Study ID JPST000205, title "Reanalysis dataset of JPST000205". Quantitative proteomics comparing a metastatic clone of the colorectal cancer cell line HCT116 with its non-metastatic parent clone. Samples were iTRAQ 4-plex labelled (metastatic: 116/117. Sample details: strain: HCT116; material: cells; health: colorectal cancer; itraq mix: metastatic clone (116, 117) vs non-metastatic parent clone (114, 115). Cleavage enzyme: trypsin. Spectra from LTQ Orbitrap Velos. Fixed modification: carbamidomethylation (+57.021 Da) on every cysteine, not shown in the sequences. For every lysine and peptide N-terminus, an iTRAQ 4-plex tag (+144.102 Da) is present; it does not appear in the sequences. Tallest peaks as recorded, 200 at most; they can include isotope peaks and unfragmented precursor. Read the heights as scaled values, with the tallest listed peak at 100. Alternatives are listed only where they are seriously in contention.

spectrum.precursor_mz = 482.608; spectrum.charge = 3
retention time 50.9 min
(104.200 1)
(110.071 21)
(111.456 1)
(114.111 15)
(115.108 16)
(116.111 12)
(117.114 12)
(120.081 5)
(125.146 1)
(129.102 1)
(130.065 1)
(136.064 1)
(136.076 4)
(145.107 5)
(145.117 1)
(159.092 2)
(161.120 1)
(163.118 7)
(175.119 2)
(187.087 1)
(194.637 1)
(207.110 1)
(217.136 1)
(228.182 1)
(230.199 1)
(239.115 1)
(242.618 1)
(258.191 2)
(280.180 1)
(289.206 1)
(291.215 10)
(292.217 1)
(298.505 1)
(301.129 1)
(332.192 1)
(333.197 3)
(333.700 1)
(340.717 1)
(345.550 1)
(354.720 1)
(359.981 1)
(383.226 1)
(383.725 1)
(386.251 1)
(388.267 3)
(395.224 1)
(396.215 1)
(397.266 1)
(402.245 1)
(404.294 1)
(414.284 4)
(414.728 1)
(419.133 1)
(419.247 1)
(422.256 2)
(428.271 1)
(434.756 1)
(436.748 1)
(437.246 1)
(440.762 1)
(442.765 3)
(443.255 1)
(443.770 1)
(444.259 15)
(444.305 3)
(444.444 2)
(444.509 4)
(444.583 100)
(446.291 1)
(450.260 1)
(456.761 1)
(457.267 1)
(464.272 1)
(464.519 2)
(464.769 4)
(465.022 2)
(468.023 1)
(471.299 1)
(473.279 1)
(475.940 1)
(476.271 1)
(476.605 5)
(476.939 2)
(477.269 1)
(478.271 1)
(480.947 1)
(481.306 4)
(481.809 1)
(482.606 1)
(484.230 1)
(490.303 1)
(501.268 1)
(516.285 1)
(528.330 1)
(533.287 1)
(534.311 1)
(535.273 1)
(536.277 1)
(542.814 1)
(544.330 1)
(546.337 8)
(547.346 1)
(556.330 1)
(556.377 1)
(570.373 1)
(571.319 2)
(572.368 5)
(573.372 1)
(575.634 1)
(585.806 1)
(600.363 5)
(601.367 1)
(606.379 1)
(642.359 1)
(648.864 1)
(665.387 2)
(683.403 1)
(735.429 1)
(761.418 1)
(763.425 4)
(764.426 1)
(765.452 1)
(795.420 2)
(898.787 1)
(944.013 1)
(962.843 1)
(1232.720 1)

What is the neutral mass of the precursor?
Neutral mass: 1444.802 Da; formula: (m/z − 1.00728) × 3.

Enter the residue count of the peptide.
Number of residues: 10.

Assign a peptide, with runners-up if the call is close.
1) IVGWYHTGPK - 99%

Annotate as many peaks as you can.
110.071 H immonium, 114.111 tag reporter, 115.108 tag reporter, 116.111 tag reporter, 117.114 tag reporter, 136.076 Y immonium, 159.092 W immonium, 194.637 y2 2+, 230.199 a1, 258.191 b1, 291.215 y1, 292.217 y1 iso1, 333.197 y5-H2O 2+, 333.700 y5-H2O 2+ iso1, 388.267 y2, 414.284 b3, 414.728 y6-H2O 2+, 476.605 precursor-H2O 3+, 476.939 precursor-H2O 3+ iso1, 477.269 precursor-H2O 3+ iso2, 482.606 precursor 3+, 501.268 b7 2+, 528.330 y4-H2O, 536.277 y8-H2O 2+, 546.337 y4, 572.368 a4, 573.372 a4 iso1, 585.806 y9-H2O 2+, 600.363 b4, 601.367 b4 iso1, 665.387 y5-H2O, 735.429 a5, 763.425 b5, 764.426 b5 iso1

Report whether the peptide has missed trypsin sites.
Missed cleavages: none.

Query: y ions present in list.
y1, y2 and y4.